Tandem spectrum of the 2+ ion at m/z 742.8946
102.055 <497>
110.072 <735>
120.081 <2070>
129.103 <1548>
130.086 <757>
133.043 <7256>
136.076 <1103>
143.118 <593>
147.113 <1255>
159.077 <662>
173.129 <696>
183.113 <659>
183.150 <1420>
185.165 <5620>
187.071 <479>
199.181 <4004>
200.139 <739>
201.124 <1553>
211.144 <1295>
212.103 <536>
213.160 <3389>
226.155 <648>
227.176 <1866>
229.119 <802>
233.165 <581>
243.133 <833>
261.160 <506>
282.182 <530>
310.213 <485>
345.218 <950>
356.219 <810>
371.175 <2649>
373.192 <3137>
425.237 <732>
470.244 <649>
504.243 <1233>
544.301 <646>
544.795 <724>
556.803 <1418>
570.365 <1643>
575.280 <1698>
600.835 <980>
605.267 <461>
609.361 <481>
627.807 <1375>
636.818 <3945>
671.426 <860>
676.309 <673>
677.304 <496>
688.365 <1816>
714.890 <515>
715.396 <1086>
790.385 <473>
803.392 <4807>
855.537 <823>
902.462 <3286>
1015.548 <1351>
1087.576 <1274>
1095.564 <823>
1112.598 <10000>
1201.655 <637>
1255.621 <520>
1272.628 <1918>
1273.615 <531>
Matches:
#1 VIC(cam)PLVDLANNEK [confident, 99%]
Modified residues: carbamidomethylation on C3
Chemical formula: C64H109N17O21S
Monoisotopic mass: 1483.7705 Da
Precursor mass error: +2.8 ppm
Intensity explained: 67%
Bonds covered: 9 of 12
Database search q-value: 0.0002
From protein: Aquaglyceroporin (AQP, Q8II36)
Organism: Plasmodium falciparum
Observed mass: 1483.775 Da
Stretches of unproven order: V1-I2, N10-E12
Assigned peaks:
m/z 147.113: y1
m/z 504.243: y4
m/z 575.280: y5
m/z 688.365: y6
m/z 803.392: y7
m/z 902.462: y8
m/z 1015.548: y9
m/z 1112.598: y10
m/z 556.803: y10++
m/z 1272.628: y11
m/z 636.818: y11++
m/z 213.160: b2
m/z 373.192: b3
m/z 470.244: b4
m/z 129.103: y1-H2O
m/z 130.086: y1-NH3
m/z 1095.564: y10-NH3
m/z 627.807: y11-H2O++
m/z 185.165: a2
m/z 183.150: int PL-CO
m/z 201.124: int DL-CO
m/z 211.144: int PL
m/z 229.119: int DL
m/z 310.213: int PLV
m/z 371.175: int IC(cam)P
m/z 609.361: int PLVDLA
m/z 102.055: E immonium
m/z 133.043: C(cam) immonium

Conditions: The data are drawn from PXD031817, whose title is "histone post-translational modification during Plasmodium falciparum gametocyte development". Organism: Plasmodium falciparum 3D7. The sample: strain: 3D7; material: gametocytes; extract: acid-extracted histones, in-gel digest. Proteolytic enzyme: trypsin. Instrument of acquisition: Q Exactive Plus.